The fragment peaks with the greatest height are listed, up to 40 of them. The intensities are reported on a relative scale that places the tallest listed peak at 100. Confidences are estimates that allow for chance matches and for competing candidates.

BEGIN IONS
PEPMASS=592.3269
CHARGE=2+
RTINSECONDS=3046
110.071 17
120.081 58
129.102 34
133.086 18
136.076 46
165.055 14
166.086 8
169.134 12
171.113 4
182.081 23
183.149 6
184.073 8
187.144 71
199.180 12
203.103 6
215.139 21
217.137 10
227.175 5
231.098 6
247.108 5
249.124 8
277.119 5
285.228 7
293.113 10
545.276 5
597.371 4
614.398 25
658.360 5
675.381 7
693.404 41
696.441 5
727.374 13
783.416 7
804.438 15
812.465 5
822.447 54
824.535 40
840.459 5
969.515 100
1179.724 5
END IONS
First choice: TLFEGKRVSF
Certainty: 90%
Modifications: none
Theoretical neutral mass: 1182.6397 Da
Mass error: -0.4 ppm
Explained intensity: 51%
Bonds covered: 4 of 9
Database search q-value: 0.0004
Taxon: Homo sapiens
Observed mass: 1182.639 Da
Order not shown by the fragments: T1-L2, G5-S9
Fragment annotation:
120.081 F immonium
166.086 y1
187.144 a2
215.139 b2
249.124 int. FE-28
277.119 int. FE
658.360 b6-18
693.404 y6
804.438 y7-18
822.447 y7
969.515 y8

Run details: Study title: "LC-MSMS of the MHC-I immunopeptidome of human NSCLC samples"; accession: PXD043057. The biological source of the sample is Homo sapiens. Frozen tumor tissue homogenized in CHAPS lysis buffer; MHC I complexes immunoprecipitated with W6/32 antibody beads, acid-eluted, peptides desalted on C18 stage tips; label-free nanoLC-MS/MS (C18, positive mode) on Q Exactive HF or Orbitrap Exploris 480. Experimental condition: material: lung tumor tissue; clinical group: non-small cell lung carcinoma; extract: MHC class I immunoprecipitation (W6/32), eluted peptides. Enzyme: none (no digestion step).